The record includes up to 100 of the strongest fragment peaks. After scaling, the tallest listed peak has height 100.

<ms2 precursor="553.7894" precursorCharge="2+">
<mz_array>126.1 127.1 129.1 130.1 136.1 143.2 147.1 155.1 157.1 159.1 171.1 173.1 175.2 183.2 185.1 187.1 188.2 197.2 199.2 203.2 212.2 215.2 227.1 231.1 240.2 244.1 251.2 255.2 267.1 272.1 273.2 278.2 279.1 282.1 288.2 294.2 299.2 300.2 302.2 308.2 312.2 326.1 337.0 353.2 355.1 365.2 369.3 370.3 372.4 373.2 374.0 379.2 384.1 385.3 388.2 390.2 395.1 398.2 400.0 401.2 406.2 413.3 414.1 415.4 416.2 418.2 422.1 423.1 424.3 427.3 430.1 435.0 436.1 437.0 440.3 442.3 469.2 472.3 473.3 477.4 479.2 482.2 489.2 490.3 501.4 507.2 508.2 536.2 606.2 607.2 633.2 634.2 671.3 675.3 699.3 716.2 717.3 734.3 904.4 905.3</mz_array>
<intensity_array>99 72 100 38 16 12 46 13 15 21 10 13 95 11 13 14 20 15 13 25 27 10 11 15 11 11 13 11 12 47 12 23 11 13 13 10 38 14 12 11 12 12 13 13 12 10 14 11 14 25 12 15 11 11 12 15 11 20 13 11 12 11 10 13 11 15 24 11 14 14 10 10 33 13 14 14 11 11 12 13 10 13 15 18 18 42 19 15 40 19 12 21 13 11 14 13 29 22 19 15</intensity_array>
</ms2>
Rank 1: AMK[+42.0106]QVAGTMK
Estimated confidence: 0.95
Mods: acetylation on K3 | Molecular formula: C46H83N13O14S2 | Monoisotopic mass: 1105.5624 Da | Error: +1.7 ppm | Explained intensity: 32% | Backbone bonds with an ion: 8 of 9 | Taxon: Mus musculus | Precursor neutral mass: 1105.564 Da | Residues the ladder does not order: A1-M2
Interpreted peaks: {"y1-H2O": 129.1, "y1": 147.1, "a2": 175.2, "b2-H2O": 185.1, "b2": 203.2, "y2": 278.2, "b3-H2O": 355.1, "b3": 373.2, "y3": 379.2, "y4": 436.1, "y4 13C": 437.0, "a4": 473.3, "b4": 501.4, "y5": 507.2, "y5 13C": 508.2, "y6": 606.2, "y6 13C": 607.2, "b6": 671.3, "y7": 734.3, "y8": 904.4}

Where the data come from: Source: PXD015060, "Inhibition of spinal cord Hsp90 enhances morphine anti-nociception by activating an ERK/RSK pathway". The material is from Mus musculus. The sample: material: spinal cord lysate; extract: SDS-PAGE gel slice, in-gel trypsin digest. The spectra were recorded on Orbitrap Fusion Lumos. The fragment scans are low resolution (about ±0.5 m/z).